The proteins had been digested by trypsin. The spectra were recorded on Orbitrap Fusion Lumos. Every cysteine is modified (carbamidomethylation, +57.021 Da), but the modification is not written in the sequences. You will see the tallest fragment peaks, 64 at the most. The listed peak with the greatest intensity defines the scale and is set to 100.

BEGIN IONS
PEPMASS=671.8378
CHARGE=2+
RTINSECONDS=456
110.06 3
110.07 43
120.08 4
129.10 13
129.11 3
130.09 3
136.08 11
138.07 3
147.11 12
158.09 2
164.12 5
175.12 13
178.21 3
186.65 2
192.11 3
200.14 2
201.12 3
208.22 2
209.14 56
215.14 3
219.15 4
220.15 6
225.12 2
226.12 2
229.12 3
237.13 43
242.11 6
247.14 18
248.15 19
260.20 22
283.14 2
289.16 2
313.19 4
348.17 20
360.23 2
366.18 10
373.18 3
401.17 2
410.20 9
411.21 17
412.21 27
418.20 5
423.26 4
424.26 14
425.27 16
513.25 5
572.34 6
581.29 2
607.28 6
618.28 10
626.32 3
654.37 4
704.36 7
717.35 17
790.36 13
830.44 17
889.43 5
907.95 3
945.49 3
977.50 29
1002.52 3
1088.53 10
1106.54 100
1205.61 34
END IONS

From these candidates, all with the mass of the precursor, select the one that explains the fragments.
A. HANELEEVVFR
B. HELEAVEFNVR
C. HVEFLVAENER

Answer: C

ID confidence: confident, 99%
Fragment annotation: 175.12 [y1], 418.20 [y3], 618.28 [y5], 717.35 [y6], 830.44 [y7], 977.50 [y8], 1106.54 [y9], 1205.61 [y10], 237.13 [b2], 366.18 [b3], 513.25 [b4], 626.32 [b5], 158.09 [y1-NH3], 401.17 [y3-NH3], 1088.53 [y9-H2O], 348.17 [b3-H2O], 209.14 [a2], 201.12 [VE-CO internal], 229.12 [VE internal], 360.23 [FLV internal], 110.07 [imm. H], 120.08 [imm. F], 129.11 [imm. R]